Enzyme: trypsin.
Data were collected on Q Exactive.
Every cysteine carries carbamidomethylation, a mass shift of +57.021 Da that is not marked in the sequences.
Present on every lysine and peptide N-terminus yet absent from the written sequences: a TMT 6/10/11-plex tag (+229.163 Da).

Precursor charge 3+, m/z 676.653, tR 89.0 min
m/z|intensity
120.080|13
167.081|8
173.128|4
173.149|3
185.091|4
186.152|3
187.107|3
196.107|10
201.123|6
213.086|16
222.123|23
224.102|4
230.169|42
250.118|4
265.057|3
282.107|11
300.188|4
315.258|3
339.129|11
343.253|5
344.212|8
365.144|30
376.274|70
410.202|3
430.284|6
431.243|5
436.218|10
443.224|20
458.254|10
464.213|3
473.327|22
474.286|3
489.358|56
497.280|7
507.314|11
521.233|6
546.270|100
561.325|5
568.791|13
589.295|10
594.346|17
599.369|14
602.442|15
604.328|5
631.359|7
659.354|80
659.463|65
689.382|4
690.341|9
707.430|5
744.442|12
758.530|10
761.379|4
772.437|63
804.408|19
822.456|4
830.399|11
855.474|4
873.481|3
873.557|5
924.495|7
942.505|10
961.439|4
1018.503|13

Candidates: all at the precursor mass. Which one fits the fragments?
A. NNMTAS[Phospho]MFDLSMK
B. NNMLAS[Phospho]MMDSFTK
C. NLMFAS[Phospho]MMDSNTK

Which one? A, NNMTAS[Phospho]MFDLSMK.

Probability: 0.99
Ion assignments: 120.080 Imm-F; 230.169 tag ion; 344.212 b1; 376.274 y1; 458.254 b2; 507.314 y2; 589.295 b3; 594.346 y3; 690.341 b4; 707.430 y4; 761.379 b5; 822.456 y5; 830.399 b6-H3PO4; 961.439 b7-H3PO4